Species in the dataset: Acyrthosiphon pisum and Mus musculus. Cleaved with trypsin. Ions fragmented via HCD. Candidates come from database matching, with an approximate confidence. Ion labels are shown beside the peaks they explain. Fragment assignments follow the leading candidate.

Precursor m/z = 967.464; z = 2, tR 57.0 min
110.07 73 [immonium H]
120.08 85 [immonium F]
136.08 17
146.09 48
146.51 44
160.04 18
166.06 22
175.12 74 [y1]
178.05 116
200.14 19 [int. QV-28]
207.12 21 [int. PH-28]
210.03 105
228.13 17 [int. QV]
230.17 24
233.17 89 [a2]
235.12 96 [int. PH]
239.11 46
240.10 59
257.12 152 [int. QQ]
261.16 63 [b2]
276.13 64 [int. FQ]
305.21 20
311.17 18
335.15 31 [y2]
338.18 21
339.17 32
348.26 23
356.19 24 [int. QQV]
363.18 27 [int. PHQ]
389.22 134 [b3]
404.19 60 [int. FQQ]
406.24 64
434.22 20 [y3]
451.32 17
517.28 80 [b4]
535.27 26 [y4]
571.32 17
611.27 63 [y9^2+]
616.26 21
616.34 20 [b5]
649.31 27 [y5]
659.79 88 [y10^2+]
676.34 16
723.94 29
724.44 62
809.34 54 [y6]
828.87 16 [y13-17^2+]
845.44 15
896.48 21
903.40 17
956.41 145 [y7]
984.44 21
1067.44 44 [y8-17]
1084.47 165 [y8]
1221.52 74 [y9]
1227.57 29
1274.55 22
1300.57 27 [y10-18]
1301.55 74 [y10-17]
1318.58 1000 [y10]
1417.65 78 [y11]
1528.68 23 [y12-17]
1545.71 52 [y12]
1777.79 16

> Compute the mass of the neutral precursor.
1932.913 Da; that is (m/z − 1.00728) times 2.

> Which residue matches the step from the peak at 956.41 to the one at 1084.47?
The gap amounts to 128.06; the matching residue is glutamine (Q) at residue mass 128.06.

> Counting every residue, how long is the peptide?
It has 15 residues.

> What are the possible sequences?
LFQQVPHQFC(cam)NTVC(cam)R (0.99)

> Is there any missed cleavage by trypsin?
Count: 0.